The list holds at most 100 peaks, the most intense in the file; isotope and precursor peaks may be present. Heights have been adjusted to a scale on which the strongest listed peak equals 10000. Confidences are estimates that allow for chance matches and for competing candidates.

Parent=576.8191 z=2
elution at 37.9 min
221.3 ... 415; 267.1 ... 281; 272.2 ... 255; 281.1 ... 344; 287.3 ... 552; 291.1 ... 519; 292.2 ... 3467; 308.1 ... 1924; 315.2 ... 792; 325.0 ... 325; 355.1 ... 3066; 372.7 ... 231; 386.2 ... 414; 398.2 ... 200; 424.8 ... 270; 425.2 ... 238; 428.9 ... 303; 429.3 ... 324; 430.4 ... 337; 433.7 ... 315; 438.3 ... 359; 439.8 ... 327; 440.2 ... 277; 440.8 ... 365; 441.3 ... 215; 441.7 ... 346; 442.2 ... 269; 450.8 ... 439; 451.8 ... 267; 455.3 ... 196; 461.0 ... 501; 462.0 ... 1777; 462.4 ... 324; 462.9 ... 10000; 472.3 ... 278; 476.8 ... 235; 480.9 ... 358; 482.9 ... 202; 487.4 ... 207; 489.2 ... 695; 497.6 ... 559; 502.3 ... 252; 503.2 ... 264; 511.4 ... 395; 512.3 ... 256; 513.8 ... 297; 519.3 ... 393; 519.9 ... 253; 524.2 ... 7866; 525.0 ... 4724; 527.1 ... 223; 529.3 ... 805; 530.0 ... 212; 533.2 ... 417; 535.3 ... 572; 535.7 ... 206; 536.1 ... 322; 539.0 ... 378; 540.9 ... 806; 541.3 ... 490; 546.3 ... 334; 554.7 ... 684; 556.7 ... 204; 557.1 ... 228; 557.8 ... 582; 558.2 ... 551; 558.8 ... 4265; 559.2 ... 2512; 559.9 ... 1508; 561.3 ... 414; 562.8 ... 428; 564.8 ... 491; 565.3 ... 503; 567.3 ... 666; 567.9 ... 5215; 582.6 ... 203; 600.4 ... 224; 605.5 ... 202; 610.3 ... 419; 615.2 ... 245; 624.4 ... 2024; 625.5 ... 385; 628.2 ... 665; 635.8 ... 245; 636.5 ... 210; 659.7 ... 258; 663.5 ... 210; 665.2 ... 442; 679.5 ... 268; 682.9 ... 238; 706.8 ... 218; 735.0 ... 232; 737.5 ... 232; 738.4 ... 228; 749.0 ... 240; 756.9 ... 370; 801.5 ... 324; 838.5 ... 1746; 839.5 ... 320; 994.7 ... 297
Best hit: GTGVTIVSYQK [confident, 99%]
Theoretical neutral mass: 1151.6186 Da | Share of listed intensity explained: 16% | Order not shown by the fragments: G1-V4, V7-S8, Y9-K11
Peak identities:
- a4, 287.3
- b4, 315.2
- b5-H2O, 398.2
- y3, 438.3
- b6-H2O, 511.4
- b6, 529.3
- precursor-H2O++, 567.9
- y5, 624.4
- y5 13C, 625.5
- y6, 737.5
- y7, 838.5
- y7 13C, 839.5

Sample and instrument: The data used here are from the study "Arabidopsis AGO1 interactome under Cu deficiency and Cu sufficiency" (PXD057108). Sample from Arabidopsis thaliana. The sample: strain: Col-0; material: seedlings; time: 12 days growth; extract: Strep-Tactin affinity purification of TST-AGO1 complexes. Cleaved with trypsin. Fragmentation: CID; instrument: Orbitrap Fusion. MS2 resolution: low (0.5 m/z tolerance).